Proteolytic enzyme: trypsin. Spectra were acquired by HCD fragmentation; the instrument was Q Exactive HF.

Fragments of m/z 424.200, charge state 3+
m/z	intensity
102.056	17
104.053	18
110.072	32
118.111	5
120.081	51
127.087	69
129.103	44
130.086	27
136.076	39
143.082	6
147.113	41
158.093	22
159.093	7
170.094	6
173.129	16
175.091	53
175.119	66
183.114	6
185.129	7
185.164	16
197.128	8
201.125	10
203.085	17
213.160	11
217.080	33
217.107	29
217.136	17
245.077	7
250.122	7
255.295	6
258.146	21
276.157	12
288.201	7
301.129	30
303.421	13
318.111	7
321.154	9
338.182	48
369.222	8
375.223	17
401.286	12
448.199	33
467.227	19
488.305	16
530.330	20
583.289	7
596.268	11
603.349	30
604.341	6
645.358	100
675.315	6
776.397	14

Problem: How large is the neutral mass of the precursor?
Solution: The expression (m/z − 1.00728) × 3 evaluates to 1269.578 Da.

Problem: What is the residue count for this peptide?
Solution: The peptide has 9 residues.

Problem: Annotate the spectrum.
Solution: 175.119 -> y1 | 338.182 -> y2 | 467.227 -> y3 | 596.268 -> y4 | 301.129 -> b2 | 448.199 -> b3 | 158.093 -> y1-NH3 | 321.154 -> y2-NH3 | 102.056 -> Imm-E | 110.072 -> Imm-H | 120.081 -> Imm-F | 136.076 -> Imm-Y

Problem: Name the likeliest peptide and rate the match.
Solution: YHFLNEEYR (0.99)

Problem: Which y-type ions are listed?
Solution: y1, y2, y3 and y4.

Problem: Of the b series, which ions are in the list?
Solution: b2 and b3.

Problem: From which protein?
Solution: Coiled-coil domain-containing protein 136 (CCDC136, Q96JN2), residues 233 to 241.